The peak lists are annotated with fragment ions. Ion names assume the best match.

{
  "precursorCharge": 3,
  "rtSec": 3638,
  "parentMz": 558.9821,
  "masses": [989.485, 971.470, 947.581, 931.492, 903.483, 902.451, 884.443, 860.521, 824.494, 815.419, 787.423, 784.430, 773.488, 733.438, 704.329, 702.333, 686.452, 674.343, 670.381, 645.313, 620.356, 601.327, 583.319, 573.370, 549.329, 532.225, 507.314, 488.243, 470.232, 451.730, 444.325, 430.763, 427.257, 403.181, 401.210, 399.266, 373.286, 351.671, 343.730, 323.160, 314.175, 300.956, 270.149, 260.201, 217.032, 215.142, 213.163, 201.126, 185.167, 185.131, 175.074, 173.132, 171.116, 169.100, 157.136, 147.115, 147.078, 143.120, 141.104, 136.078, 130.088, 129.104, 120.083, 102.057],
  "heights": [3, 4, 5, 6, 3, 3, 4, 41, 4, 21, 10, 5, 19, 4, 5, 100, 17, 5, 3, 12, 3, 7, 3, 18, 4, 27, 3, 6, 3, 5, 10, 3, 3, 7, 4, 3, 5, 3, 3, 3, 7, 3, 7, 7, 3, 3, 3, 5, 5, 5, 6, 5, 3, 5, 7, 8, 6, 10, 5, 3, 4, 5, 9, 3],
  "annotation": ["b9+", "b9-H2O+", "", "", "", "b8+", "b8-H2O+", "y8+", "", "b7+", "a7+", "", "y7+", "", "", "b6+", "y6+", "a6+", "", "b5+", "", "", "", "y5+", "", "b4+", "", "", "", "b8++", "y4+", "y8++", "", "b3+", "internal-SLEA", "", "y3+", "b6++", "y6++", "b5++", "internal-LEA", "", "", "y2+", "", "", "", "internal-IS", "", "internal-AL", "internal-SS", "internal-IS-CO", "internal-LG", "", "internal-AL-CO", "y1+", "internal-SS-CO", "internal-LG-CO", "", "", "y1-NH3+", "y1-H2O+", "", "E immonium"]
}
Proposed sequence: RMDELGISSLEALIK, 0.99
Modified residues: none | Monoisotopic mass: 1673.9022 Da | Mass error: +13.3 ppm | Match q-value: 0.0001 | Source protein: Dihydroorotate dehydrogenase (pyrD, A0AAW8R7L3) | Location: 285-299 | Species: Carnobacterium divergens | Stretches of unproven order: R1-D3

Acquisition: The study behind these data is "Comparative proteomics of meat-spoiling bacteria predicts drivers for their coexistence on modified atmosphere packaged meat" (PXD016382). Recorded for this sample: material: bacterial cells; medium: meat simulation medium; time: exponential growth phase. The enzyme used for digestion was trypsin. MS instrument: Q Exactive HF-X | fragmentation: HCD.